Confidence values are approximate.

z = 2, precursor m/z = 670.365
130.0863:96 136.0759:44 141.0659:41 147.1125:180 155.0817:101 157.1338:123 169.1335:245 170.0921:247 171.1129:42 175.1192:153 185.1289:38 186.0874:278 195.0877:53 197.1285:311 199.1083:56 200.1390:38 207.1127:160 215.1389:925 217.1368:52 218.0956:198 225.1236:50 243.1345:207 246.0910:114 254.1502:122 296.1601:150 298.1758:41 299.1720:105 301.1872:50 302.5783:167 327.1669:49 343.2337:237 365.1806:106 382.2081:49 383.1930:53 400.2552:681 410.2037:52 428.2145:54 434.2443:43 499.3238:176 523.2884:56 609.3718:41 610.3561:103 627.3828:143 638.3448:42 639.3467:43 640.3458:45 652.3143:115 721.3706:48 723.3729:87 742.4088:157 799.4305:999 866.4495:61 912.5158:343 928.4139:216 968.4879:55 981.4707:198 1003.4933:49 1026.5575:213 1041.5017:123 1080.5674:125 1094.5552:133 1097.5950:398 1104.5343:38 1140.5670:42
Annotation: [(799.4305, "y8"), (215.1389, "a2"), (400.2552, "y4"), (1097.5950, "y11"), (912.5158, "y9"), (197.1285, "internal PV"), (186.0874, "internal AN"), (169.1335, "internal PV-CO"), (343.2337, "y3"), (1026.5575, "y10"), (243.1345, "b2"), (147.1125, "y1"), (499.3238, "y5"), (742.4088, "y7"), (296.1601, "b3-H2O"), (627.3828, "y6"), (1094.5552, "b11"), (1080.5674, "y11-NH3"), (157.1338, "internal IA-CO"), (254.1502, "internal VGP"), (299.1720, "internal IAN"), (610.3561, "y6-NH3"), (155.0817, "internal GP"), (130.0863, "y1-NH3"), (523.2884, "b5-H2O"), (428.2145, "b4"), (410.2037, "b4-H2O"), (225.1236, "b2-H2O"), (382.2081, "internal QVGP"), (171.1129, "internal LG"), (185.1289, "internal IA")]
Peptide matches:
1. EIANLGDQVGPVK | 99%
Monoisotopic mass: 1338.7143 Da; Share of listed intensity explained: 71%; Neutral mass: 1338.715 Da; Order not fixed by the main ion series: E1-I2

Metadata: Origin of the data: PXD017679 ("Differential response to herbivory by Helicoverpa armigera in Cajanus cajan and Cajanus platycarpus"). The sample was taken from Cajanus cajan. Experimental condition: material: leaf. Proteolysis was carried out with trypsin. These spectra were measured on Q Exactive HF.